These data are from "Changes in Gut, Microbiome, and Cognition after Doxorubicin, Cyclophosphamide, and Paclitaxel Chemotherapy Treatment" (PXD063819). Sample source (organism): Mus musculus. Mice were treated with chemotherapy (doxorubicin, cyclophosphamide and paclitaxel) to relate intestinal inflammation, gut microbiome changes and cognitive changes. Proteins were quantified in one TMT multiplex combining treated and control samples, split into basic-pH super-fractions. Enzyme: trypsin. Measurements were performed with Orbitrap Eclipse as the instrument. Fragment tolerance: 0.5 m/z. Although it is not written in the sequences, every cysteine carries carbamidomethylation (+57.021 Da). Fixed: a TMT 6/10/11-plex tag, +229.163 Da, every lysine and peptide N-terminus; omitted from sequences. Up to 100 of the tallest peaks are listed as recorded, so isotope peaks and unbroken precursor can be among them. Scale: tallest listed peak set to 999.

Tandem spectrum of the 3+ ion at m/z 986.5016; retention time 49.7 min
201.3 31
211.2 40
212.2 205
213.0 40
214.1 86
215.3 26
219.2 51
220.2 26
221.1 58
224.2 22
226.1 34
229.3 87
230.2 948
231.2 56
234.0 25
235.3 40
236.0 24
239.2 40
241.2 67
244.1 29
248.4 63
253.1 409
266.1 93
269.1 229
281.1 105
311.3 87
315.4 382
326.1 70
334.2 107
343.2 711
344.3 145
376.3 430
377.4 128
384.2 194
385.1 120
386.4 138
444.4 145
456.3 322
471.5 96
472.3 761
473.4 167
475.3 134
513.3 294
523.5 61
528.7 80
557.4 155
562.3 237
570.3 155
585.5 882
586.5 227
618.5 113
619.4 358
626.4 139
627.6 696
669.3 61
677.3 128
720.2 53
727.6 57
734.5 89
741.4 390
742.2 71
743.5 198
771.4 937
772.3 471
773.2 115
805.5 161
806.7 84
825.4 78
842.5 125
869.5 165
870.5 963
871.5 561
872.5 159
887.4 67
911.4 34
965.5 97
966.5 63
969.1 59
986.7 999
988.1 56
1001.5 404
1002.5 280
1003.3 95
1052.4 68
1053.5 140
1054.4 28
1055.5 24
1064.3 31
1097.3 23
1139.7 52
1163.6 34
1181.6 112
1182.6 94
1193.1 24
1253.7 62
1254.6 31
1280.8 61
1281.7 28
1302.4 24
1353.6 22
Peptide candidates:
#1 IEIWVMHDVGGPNVESCGEGSVK (secure, 99%)
Modifications: only the fixed ones; Theoretical neutral mass: 2956.4829 Da; Error: +0.0 ppm; Backbone bonds with an ion: 18 of 22; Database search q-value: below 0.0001
Explained peaks:
a1 315.4
b1 343.2
y1 376.3
y1 iso1 377.4
b4++ 386.4
b2 472.3
b2 iso1 473.4
y2 475.3
a3 557.4
y3 562.3
b7++ 570.3
b3 585.5
b3 iso1 586.5
y4 619.4
b8++ 627.6
b9++ 677.3
a4 743.5
b4 771.4
b4 iso1 772.3
y6 805.5
y6 iso1 806.7
a5 842.5
b5 870.5
b5 iso1 871.5
y7 965.5
y7 iso1 966.5
b6 1001.5
b6 iso1 1002.5
y8 1052.4
y9-H2O 1163.6
y9 1181.6
y9 iso1 1182.6
b8 1253.7
b8 iso1 1254.6
y10 1280.8
y10 iso1 1281.7